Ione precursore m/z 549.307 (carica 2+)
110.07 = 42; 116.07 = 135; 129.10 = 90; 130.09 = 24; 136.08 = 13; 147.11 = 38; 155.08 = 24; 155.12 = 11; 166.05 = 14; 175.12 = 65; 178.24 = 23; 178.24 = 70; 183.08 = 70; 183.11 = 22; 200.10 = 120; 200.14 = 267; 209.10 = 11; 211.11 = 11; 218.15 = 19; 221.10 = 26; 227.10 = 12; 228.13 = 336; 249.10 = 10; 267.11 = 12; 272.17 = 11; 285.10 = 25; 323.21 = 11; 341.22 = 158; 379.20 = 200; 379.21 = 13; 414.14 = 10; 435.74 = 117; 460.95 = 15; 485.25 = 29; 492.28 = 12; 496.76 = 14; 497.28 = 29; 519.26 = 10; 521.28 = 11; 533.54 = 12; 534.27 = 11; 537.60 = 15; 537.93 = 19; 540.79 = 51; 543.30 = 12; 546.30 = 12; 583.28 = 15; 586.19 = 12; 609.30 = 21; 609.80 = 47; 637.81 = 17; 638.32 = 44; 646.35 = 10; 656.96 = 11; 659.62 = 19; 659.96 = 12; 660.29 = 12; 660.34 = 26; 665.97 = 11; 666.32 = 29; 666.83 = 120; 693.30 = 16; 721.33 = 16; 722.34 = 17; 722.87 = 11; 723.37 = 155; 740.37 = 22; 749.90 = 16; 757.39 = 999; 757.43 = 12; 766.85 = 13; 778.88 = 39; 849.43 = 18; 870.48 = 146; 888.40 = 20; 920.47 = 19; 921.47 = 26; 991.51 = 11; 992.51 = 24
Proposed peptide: NLIPNKQDR
Confidence: very strong, 99%
Could also be: none close
Chemical formula: C46H80N16O15 | Taxon: Homo sapiens | Precursor neutral mass: 1096.599 Da | Stretches of unproven order: K6-D8
Annotated peaks:
757.39  y6
228.13  b2
200.14  a2
379.20  y6++
341.22  b3
870.48  y7
435.74  y7++
175.12  y1
540.79  p-NH3++
660.34  y5
740.37  y6-NH3
583.28  internal PNKQD
546.30  y4
492.28  y8++
211.11  b2-NH3
323.21  b3-H2O

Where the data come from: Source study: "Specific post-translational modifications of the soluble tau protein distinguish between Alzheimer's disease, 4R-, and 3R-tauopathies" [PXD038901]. The sample was prepared from Homo sapiens. Experimental condition: material: post mortem brain cortex. The sample was digested using trypsin. Acquisition details: instrument Orbitrap Fusion Lumos, fragmentation HCD.